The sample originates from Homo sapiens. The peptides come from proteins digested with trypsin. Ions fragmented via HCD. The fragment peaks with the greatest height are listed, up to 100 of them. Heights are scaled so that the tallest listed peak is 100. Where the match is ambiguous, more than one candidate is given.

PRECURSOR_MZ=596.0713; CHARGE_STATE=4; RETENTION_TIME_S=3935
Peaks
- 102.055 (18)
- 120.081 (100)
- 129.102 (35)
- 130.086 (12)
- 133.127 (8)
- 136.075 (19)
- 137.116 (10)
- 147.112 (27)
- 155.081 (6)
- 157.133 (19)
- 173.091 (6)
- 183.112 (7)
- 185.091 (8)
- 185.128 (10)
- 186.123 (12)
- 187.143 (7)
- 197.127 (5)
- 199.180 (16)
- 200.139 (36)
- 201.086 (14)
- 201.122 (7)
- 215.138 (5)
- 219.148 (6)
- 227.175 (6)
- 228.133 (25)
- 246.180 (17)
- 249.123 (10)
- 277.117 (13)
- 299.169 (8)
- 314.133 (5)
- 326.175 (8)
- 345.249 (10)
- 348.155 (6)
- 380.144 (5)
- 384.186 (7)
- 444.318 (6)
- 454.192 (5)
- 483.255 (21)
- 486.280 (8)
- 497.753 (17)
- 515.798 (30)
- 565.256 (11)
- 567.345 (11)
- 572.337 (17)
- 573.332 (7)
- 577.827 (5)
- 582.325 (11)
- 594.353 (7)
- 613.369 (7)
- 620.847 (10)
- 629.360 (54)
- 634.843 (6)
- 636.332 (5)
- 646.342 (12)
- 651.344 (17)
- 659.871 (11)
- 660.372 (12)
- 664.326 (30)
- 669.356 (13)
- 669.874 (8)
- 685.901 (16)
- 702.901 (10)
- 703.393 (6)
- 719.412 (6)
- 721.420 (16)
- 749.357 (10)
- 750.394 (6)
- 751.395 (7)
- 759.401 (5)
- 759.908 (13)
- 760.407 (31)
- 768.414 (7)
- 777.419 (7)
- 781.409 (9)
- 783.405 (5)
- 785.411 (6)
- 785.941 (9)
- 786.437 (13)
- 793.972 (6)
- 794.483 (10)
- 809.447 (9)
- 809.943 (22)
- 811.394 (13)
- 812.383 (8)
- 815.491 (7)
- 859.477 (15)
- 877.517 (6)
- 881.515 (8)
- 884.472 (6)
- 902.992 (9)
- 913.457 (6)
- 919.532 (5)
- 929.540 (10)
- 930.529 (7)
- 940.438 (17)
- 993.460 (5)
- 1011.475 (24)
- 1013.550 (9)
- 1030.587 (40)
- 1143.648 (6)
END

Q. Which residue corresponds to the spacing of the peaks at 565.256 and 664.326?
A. Here the gap is 99.070, a match for valine (V) with its residue mass of 99.068.

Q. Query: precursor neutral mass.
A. In daltons, 2380.256, from (m/z − 1.00728) × 4.

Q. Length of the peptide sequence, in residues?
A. Residue count: 21.

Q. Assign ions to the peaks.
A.
- 102.055: immonium E
- 120.081: immonium F
- 129.102: y1-H2O+
- 130.086: y1-NH3+
- 136.075: immonium Y
- 147.112: y1+
- 157.133: AI-CO internal
- 173.091: EA-CO internal
- 185.128: AI internal
- 186.123: b2+
- 187.143: IT-CO internal
- 197.127: IT-H2O internal
- 200.139: IN-CO internal
- 201.086: EA internal
- 215.138: IT internal
- 228.133: IN internal
- 246.180: y2+
- 249.123: FE-CO internal
- 277.117: FE internal
- 299.169: AIN internal
- 345.249: y3+
- 348.155: FEA internal
- 380.144: YSE internal
- 444.318: y4+
- 515.798: y9++
- 565.256: b5+
- 572.337: y10++
- 620.847: y11-NH3++
- 629.360: y11++
- 636.332: a6+
- 664.326: b6+
- 685.901: y12++
- 721.420: y13++
- 777.419: y14-NH3++
- 783.405: a7+
- 785.941: y14++
- 786.437: y14++ isotope
- 811.394: b7+
- 815.491: y7+
- 859.477: y15++
- 929.540: y8+
- 940.438: b8+
- 993.460: b9-H2O+
- 1011.475: b9+
- 1013.550: y9-NH3+
- 1030.587: y9+

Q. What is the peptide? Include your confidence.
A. GKYSEVFEAINITNNEKVVVK
Estimated confidence: near certain

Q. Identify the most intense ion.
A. It is immonium F at m/z 120.081: the immonium ion of phenylalanine.

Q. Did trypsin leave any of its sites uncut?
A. 2 left uncut: after K2 and K17.